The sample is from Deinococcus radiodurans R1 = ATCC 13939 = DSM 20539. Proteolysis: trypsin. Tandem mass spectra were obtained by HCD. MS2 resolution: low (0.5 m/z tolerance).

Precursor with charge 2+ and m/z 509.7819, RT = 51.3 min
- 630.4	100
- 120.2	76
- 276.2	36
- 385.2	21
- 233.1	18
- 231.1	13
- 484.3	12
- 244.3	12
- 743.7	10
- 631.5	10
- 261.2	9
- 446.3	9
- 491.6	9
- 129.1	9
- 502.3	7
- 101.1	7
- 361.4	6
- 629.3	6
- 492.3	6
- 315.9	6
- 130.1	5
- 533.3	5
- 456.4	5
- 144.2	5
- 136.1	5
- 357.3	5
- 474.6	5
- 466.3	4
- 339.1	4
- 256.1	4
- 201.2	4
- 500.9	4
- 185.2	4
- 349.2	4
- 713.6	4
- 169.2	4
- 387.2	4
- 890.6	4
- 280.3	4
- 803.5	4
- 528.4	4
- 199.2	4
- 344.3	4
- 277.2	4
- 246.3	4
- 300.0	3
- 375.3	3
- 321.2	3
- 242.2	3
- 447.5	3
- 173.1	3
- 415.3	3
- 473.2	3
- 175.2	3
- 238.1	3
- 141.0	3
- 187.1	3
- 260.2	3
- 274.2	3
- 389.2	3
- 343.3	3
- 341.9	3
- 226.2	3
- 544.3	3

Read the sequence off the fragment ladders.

The precursor ion at m/z 509.7819 carries charge 2+, so its neutral mass is 1017.549 Da.

y ladder as read from the C-terminus, with water plus a proton (19.018) as the base:
y2 246.3: +227.3 = tentatively A + R, or K/Q + V, or L/I + N, order unknown
y3 375.3: +129.0 = E
y4 446.3: +71.0 = A
y5 533.3: +87.0 = S
y6 630.4: +97.1 = P
y8 890.6: +260.2 = tentatively E + M, or F + L/I, or L/I + M(+15.99), or P + Y, order unknown
Gap between the last y ion and the whole peptide (MH+): 128.0 = tentatively K/Q, or A + G, order unknown

In the b series, reading runs from the N-terminus and begins at a proton (1.007):
b 129.1: +128.1 = tentatively K/Q, or A + G, order unknown
b 276.2: +147.1 = F
b 389.2: +113.0 = L/I

Sequence with mass gaps: {128.1}FLPSAE{227.3}. Leu and Ile weigh the same, so both are written L.

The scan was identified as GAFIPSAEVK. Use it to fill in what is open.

128.1: GA, 128.059 by calculation
227.3: VK, 227.163 by calculation
The whole peptide comes to 1017.549 Da, against 1017.549 measured.

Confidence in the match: near certain, 99%
Peak assignments:
101.1: a2
120.2: immonium F
129.1: b2
246.3: y2
276.2: b3
357.3: y3-H2O
375.3: y3
389.2: b4
446.3: y4
533.3: y5
630.4: y6
631.5: y6 13C
890.6: y8